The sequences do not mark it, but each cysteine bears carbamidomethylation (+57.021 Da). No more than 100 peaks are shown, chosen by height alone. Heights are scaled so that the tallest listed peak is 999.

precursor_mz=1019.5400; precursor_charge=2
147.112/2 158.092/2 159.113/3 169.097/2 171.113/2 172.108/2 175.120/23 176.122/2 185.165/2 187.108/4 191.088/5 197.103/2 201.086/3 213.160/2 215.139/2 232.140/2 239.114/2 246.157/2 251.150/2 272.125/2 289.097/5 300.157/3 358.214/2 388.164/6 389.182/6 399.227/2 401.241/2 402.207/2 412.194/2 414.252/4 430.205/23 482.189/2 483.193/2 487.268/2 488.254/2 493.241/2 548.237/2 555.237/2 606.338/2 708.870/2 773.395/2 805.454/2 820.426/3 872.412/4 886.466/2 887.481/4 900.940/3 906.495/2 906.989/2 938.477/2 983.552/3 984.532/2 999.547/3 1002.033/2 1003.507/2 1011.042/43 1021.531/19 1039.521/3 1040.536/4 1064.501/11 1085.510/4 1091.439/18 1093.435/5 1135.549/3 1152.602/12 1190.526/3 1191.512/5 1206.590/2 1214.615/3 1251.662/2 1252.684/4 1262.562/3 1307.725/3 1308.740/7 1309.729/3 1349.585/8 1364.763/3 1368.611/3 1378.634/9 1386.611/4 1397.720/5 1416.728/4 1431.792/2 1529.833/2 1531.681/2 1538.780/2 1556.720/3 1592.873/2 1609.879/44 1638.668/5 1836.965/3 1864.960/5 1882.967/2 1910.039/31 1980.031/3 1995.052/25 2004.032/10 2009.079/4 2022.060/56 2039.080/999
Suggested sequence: ESGRPFLVLTNNSIYTAR [60%] or other [40%]
Marked peaks: 175.120 y1 | 246.157 y2 | 938.477 y8 | 1039.521 y9 | 1152.602 y10 | 1251.662 y11 | 1364.763 y12 | 430.205 b4 | 886.466 b8 | 999.547 b9 | 158.092 y1-NH3 | 493.241 y4-NH3 | 412.194 b4-H2O | 1397.720 b13-H2O | 402.207 a4 | 1011.042 p-NH3++ | 176.122 y1 isotope

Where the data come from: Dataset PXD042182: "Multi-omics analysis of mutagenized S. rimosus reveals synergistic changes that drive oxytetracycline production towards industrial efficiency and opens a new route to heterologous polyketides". Source species: Streptomyces rimosus subsp. rimosus. The sample: material: cells. The proteins were cleaved with trypsin. Spectra were acquired on Q Exactive HF. The peak lists were processed by MaxQuant, which moves fragments of known charge to their 1+ m/z.